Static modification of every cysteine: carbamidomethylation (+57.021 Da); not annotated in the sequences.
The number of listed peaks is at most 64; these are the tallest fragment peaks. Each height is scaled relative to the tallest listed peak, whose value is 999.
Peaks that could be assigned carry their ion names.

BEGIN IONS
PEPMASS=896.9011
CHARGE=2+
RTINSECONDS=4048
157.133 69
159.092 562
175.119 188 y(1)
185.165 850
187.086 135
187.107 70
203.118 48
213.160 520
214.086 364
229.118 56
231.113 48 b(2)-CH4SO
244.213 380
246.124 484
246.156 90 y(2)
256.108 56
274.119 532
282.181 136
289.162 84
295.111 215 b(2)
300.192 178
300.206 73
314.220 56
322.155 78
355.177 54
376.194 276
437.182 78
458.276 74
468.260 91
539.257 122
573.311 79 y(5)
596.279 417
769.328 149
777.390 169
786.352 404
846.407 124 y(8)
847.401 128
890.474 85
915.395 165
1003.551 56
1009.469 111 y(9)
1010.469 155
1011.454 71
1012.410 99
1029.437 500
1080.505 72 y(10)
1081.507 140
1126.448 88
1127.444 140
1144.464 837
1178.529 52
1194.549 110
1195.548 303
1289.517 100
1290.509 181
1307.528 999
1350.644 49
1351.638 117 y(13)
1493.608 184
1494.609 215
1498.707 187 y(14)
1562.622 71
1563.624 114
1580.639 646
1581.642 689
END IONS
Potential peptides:
1. FM[+15.9949]FGVN[+0.9840]AYSADVNNAR - 80%
Measured neutral mass: 1791.788 Da

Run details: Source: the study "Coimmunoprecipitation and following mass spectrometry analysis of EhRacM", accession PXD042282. Sampled organism(s): Entamoeba histolytica HM-1:IMSS. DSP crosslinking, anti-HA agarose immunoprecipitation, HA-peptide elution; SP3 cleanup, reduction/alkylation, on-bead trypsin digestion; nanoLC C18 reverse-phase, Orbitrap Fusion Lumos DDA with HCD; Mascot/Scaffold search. Experimental condition: strain: HM-1:IMSS; material: trophozoites; genotype: empty vector (pEhEx-HA mock); treatment: DSP crosslinking; medium: BIS medium; extract: anti-HA co-immunoprecipitation eluate. The digestion used trypsin. Instrument | Orbitrap Fusion Lumos.